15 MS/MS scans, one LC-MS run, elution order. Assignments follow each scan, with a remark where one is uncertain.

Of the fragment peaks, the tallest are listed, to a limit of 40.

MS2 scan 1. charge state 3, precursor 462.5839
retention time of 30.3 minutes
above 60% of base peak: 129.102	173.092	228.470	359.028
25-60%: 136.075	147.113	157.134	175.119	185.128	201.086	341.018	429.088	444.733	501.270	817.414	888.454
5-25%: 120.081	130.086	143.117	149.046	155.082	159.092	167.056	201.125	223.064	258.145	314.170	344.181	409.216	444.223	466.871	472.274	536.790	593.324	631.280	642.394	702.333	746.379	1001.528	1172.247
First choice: AELALAAGRQEEK (0.99)
Peak labels: y1 (147.113) | y6 (746.379) | y7 (817.414) | y7^2+ (409.216) | y8 (888.454) | y8^2+ (444.733) | y9 (1001.528) | y9^2+ (501.270) | y10^2+ (536.790) | y11^2+ (593.324) | b2 (201.086) | b3 (314.170) | y1-H2O (129.102) | y1-NH3 (130.086) | y2-H2O (258.145) | a2 (173.092)

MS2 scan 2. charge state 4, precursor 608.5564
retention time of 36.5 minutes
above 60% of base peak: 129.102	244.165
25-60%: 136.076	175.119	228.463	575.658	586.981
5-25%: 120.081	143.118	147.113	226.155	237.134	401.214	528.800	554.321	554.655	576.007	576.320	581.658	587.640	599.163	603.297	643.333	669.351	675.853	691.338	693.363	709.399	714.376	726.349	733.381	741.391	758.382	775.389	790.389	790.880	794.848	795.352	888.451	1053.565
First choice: GLPPSSPM(ox)VSSAHNPNKAEIPER (0.90)
Peak labels: y1 (175.119) | y3 (401.214) | y5 (643.333) | y6 (714.376) | y9 (1053.565) | y14^2+ (775.389) | a2 (143.118)

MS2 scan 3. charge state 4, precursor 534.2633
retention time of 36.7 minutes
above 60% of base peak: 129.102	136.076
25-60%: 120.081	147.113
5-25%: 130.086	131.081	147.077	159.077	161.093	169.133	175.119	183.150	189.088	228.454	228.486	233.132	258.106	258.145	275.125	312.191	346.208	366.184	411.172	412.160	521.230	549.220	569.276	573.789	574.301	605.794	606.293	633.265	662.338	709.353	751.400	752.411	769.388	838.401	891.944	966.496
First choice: STYGSTTNDKLKEEELYR (0.90)
Peak labels: y1 (175.119) | y5 (709.353) | y6 (838.401) | y7 (966.496) | y12^2+ (769.388) | y15^2+ (891.944) | b2 (189.088) | a2 (161.093) | imm Y (136.076)

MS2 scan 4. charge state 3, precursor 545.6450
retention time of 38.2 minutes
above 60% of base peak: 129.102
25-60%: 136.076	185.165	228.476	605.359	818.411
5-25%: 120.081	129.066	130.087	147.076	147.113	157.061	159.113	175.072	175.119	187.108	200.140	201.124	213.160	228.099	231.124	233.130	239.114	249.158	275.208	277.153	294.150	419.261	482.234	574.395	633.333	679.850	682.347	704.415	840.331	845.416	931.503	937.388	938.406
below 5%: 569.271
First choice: RVFTEANLVSVGSKK (0.99)
Peak labels: y1 (147.113) | y2 (275.208) | y4 (419.261) | y6 (605.359) | b5 (633.333) | b7 (818.411) | b8 (931.503) | y1-H2O (129.102) | y1-NH3 (130.087) | b2-NH3^2+ (120.081)

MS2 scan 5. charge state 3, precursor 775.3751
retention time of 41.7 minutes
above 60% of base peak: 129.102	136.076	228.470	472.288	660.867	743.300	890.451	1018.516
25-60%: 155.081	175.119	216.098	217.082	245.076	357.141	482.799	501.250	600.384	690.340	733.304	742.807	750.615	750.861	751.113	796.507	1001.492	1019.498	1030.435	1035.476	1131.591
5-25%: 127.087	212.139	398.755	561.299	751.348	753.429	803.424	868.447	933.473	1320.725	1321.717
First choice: DESQEGKQQYLQSIEEREK (0.99)
Peak labels: y4 (561.299) | y5 (690.340) | y6 (803.424) | y7 (890.451) | y8 (1018.516) | y9 (1131.591) | y14^2+ (868.447) | b2 (245.076) | b9 (1030.435) | y1-H2O (129.102) | y8-NH3 (1001.492) | y8-NH3^2+ (501.250) | a2 (217.082) | imm Y (136.076)

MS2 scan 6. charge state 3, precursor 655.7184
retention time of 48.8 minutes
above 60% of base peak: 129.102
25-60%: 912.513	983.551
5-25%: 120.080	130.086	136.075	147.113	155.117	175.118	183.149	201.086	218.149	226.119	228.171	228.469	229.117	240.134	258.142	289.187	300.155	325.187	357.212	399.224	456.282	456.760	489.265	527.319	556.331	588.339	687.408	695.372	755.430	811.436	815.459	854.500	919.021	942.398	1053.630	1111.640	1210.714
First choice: KEVVAEVVKAPQVVAEAAK (0.99)
Peak labels: y1 (147.113) | y2 (218.149) | y3 (289.187) | y5 (489.265) | y6 (588.339) | y7 (687.408) | y8 (815.459) | y9 (912.513) | y9^2+ (456.760) | y10 (983.551) | y11 (1111.640) | y11^2+ (556.331) | y12 (1210.714) | y18^2+ (919.021) | b2 (258.142) | b3 (357.212) | b4 (456.282) | b5 (527.319) | b7 (755.430) | b8 (854.500) | b10 (1053.630) | y1-H2O (129.102) | y1-NH3 (130.086) | y8-H2O^2+ (399.224) | b2-H2O (240.134) | int. AE (201.086) | int. PQ (226.119) | int. VK (228.171) | int. EV (229.117) | int. VAE (300.155) | int. PQV (325.187)

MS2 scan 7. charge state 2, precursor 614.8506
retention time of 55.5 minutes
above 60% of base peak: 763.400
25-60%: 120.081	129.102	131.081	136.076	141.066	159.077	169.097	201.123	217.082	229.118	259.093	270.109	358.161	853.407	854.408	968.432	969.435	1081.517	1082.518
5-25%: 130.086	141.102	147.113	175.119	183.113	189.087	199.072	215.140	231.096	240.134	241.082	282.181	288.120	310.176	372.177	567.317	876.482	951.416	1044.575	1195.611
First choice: LAPALPAWPHR (0.90)
Peak labels: y1 (175.119) | y6 (763.400) | y7 (876.482) | y9 (1044.575) | b3 (282.181)
Probably co-isolated: ASEVEEILDGNDEKYK, 3+, precursor 613.63. Ions: y1 (147.113) | b2 (159.077) | b3 (288.120) | y2 (310.176) | y4 (567.317) | y7 (853.407) | y8 (968.432) | y9 (1081.517)

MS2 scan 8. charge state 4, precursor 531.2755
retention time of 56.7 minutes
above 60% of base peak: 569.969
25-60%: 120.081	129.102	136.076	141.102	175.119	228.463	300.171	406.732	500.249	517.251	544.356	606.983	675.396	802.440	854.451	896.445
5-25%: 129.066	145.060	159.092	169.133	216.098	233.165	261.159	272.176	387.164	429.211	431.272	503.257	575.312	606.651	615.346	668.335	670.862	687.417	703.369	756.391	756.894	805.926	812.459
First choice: TGSQYDIQDAIDKGLVDRK (0.60)
Peak labels: y6 (687.417) | y11^2+ (615.346) | y1-H2O (129.102) | y12-NH3^2+ (670.862) | imm Y (136.076)

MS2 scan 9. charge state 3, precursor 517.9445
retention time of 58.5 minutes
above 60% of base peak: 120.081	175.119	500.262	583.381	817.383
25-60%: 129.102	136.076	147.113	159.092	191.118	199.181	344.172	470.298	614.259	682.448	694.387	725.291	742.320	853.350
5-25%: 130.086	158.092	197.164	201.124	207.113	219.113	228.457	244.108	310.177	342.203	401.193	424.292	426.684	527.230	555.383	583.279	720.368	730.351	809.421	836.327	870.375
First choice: KLLDLVQQSCNYK (0.99)
Peak labels: y1 (147.113) | y2 (310.177) | y4 (527.230) | y5 (614.259) | y6 (742.320) | y7 (870.375) | b4 (470.298) | b5 (583.381) | b6 (682.448) | y1-H2O (129.102) | y1-NH3 (130.086) | y6-NH3 (725.291) | y7-NH3 (853.350) | y7-H2O^2+ (426.684) | a5 (555.383) | int. LLD (342.203) | imm Y (136.076)

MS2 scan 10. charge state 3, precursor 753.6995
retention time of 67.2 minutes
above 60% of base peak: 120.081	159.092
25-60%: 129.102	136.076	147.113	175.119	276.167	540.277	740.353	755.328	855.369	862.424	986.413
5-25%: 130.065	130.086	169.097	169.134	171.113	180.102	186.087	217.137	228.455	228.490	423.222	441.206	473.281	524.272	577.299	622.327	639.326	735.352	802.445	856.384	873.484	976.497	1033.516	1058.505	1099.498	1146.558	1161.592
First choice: SGPHDQIMSSAFQASLEGGLAR (0.60)
Peak labels: y1 (175.119) | y5 (473.281) | y8 (802.445) | y9 (873.484) | b7 (735.352) | imm F (120.081)

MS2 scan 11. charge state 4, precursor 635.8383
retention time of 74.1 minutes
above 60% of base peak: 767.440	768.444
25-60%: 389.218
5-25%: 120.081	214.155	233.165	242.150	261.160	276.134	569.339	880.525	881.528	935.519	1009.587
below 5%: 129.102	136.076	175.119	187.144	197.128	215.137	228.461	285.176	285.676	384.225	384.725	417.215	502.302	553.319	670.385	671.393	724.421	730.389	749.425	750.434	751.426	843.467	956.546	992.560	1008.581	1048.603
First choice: LKGEENTVMIDYVLPDFSTIKK (0.60)
Peak labels: y8 (935.519) | y9 (1048.603) | y1-H2O (129.102) | imm F (120.081) | imm Y (136.076)
Probably co-isolated: LFQLPTPPLSR, 2+, precursor 634.87. Ions: y1 (175.119) | b2 (261.160) | b3 (389.218) | b4 (502.302) | y5 (569.339) | y6 (670.385) | y7 (767.440) | y8 (880.525) | y9 (1008.581)

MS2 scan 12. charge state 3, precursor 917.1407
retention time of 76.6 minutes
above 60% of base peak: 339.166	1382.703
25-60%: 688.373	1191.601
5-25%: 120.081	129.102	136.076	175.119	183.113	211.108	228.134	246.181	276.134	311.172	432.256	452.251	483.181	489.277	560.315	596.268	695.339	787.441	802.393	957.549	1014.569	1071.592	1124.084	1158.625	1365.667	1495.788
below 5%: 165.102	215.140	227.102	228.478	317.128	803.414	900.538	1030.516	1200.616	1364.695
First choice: GGIFQPELLSSYKEGLLDQQQGDVK (0.90)
Peak labels: y2 (246.181) | y7 (802.393) | y9 (1030.516) | y11 (1200.616) | y20^2+ (1124.084) | b3 (228.134) | y1-H2O (129.102) | imm F (120.081) | imm Y (136.076)

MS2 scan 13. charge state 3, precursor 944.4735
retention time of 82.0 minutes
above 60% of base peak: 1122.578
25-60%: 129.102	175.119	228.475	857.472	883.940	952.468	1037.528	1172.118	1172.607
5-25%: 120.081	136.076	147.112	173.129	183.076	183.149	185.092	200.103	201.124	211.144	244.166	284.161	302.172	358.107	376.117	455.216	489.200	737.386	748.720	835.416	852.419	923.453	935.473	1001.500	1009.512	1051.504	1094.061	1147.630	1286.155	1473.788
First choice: EMDLVGLGLHPLFSSRFEEEELQR (0.90)
Peak labels: y1 (175.119) | y13^2+ (835.416) | y14^2+ (883.940) | y15^2+ (952.468) | y17^2+ (1037.528) | y18^2+ (1094.061) | y19^2+ (1122.578) | y20^2+ (1172.118) | y22^2+ (1286.155) | b3 (376.117) | b4 (489.200) | b3-H2O (358.107) | int. PL-CO (183.149) | int. PL (211.144) | imm F (120.081)

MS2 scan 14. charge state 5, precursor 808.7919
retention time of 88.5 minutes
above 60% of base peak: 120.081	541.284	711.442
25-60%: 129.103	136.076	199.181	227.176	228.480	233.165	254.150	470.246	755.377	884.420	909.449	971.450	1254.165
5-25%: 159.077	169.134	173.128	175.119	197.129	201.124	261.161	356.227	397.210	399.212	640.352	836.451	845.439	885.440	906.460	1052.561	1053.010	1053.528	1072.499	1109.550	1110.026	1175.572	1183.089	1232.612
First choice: ASLFTEEEAEQYKQDLIRELELMNSTSEDVAASHR (0.90)
Peak labels: y1 (175.119) | y3 (399.212) | y4 (470.246) | y5 (541.284) | y6 (640.352) | y7 (755.377) | y8 (884.420) | y9 (971.450) | y10 (1072.499) | b2 (159.077) | b3-H2O (254.150) | int. SL-CO (173.128) | int. LI-CO (199.181) | int. SL (201.124) | int. LI (227.176) | int. LF-CO (233.165) | int. LF (261.161) | imm F (120.081) | imm Y (136.076)

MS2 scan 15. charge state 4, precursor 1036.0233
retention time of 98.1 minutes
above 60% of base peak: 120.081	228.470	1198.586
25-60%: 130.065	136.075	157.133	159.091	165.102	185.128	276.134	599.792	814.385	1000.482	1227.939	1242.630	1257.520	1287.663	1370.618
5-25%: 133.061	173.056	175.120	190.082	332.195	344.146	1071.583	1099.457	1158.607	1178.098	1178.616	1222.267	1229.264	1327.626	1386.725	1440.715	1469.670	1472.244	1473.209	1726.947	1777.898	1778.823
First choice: ALFQPLTPGSREFEDVVNILHSSYLEPTSVTNFNYR (0.90)
Peak labels: y1 (175.120) | y6 (814.385) | y8 (1000.482) | y10 (1198.586) | y10^2+ (599.792) | y11 (1327.626) | y12 (1440.715) | y32^3+ (1227.939) | b2 (185.128) | b3 (332.195) | b26^2+ (1472.244) | a2 (157.133) | int. FQ (276.134) | int. EDV (344.146) | imm F (120.081) | imm Y (136.075)

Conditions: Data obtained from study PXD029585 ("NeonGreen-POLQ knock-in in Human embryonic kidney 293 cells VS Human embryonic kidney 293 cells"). The sample was sourced from Homo sapiens. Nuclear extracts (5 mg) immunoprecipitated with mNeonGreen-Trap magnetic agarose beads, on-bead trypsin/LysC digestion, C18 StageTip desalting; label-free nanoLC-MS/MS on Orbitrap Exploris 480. Proteolytic enzyme: trypsin. Recorded with HCD fragmentation (instrument: Orbitrap Exploris 480).